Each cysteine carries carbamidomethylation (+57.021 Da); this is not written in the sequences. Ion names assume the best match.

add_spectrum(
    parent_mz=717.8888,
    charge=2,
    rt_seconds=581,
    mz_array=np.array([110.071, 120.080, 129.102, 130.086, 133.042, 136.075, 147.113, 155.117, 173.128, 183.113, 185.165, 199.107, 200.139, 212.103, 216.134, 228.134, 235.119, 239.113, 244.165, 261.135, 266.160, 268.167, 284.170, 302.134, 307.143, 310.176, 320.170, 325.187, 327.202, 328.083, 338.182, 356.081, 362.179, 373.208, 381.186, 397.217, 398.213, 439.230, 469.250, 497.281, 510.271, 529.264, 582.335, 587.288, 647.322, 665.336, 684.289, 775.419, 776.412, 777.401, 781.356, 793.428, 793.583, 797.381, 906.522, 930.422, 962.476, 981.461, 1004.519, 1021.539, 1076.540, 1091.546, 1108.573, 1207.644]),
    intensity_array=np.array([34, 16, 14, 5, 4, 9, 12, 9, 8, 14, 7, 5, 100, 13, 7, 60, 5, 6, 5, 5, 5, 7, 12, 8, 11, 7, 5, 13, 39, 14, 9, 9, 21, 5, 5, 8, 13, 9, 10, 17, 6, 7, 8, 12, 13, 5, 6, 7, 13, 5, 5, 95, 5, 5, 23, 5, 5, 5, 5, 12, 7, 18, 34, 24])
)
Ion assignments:
147.113: y1 +K
284.170: y2 +H
398.213: y3 +N
469.250: y4 +A
582.335: y5 +L
793.428: y7 +PN
397.217: y7^2+
906.522: y8 +I
1021.539: y9 +D
1108.573: y10 +S
1207.644: y11 +V
228.134: b2 +NL
327.202: b3 +V
529.264: b5 +SD
129.102: y1-18
130.086: y1-17
266.160: y2-18
381.186: y3-17
776.412: y7-17
1004.519: y9-17
1091.546: y10-17
310.176: b3-17
200.139: a2
212.103: int(PN)
302.134: int(VSD)
325.187: int(IPN)
647.322: int(PNLANH)
110.071: immonium H
First choice: NLVSDIPNLANHK
Match probability: 0.99
Modified residues: none; Calculated monoisotopic mass: 1433.7627 Da; Error: +0.3 ppm; Bond coverage: 10 of 12; Residues whose order the peaks leave open: N1-L2, P7-N8

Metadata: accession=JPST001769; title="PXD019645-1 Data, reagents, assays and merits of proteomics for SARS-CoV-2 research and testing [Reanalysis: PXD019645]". Enzyme used for proteolysis: trypsin. The data come from Orbitrap Fusion Lumos.